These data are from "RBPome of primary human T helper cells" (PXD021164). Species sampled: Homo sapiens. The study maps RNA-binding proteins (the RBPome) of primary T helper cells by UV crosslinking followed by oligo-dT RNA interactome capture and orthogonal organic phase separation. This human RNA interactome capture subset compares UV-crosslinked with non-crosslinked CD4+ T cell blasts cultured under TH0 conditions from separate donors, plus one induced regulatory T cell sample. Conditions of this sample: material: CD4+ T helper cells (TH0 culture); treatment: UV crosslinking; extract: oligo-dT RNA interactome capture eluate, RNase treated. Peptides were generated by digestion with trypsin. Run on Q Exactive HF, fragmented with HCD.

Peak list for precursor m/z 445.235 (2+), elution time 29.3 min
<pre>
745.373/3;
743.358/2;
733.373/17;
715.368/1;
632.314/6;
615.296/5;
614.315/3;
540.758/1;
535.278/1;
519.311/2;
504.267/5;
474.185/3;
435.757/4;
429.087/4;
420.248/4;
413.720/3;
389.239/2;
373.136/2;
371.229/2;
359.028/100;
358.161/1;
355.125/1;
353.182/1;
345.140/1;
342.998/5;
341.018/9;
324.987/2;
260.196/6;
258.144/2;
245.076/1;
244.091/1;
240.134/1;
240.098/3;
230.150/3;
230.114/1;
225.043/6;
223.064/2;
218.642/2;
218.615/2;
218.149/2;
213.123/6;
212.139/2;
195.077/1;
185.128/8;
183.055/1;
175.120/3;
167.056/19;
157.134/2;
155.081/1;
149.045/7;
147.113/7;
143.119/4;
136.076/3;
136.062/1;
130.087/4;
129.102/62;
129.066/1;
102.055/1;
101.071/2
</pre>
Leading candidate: (+57.02)-VTQDELK
Confidence: high
Chemical formula: C37H64N10O15
Calculated mass: 888.4553 Da
Explained intensity: 38%
Cleavages seen: 6 of 6
Protein match: Nucleolin (NCL, P19338)
Residues: 404-410
Residues whose order the peaks leave open: none
Assignments: imm Q = 101.071, imm E = 102.055, a1 = 129.102, y1-NH3 = 130.087, y1 = 147.113, a2 = 230.150, b2-H2O = 240.134, b2 = 258.144, y2 = 260.196, TQD internal = 345.140, QDE-H2O internal = 355.125, DEL internal = 358.161, y3-H2O = 371.229, QDE internal = 373.136, y3 = 389.239, TQDE internal = 474.185, y4 = 504.267, y5-H2O = 614.315, y5-NH3 = 615.296, y6-H2O = 715.368, y6 = 733.373, b6 = 743.358